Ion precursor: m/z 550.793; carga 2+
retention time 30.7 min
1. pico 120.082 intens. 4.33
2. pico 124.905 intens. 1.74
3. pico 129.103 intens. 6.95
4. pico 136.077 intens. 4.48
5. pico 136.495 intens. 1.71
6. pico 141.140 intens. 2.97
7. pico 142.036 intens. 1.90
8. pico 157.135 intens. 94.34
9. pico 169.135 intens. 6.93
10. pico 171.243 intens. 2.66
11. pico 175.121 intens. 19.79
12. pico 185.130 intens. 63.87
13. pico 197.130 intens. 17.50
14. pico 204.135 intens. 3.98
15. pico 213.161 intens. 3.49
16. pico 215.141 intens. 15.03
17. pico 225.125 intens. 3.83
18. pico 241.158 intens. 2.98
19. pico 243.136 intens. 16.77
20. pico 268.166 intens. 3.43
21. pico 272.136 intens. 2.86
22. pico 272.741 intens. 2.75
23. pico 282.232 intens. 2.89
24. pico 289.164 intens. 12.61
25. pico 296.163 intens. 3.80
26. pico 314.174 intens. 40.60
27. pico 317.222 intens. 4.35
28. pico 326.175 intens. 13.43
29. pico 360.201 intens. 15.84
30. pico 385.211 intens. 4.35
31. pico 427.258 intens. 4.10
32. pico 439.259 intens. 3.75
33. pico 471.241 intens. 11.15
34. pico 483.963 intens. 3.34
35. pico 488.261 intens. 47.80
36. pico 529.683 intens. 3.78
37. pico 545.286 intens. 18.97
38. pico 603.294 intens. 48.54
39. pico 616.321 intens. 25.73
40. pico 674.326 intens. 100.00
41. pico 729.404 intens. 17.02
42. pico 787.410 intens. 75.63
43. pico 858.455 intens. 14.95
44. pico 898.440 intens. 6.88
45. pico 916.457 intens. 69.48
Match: LAEIANEANR, 99%
Modifications: none; Monoisotopic mass: 1099.5622 Da; Backbone bonds with an ion: 7 of 9; Neutral mass: 1099.571 Da; Order not fixed by the main ion series: L1-A2, N6-E7
Peak labels: 157.135 = a2, 175.121 = y1, 185.130 = b2, 215.141 = int. EI-28, 225.125 = int. EI-18, 243.136 = int. EI, 272.136 = y2-17, 289.164 = y2, 296.163 = b3-18, 314.174 = b3, 360.201 = y3, 385.211 = int. AEIA, 427.258 = b4, 603.294 = y5, 674.326 = y6, 787.410 = y7, 898.440 = y8-18, 916.457 = y8

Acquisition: Organism: Homo sapiens. The technique used to fragment the peptides was HCD.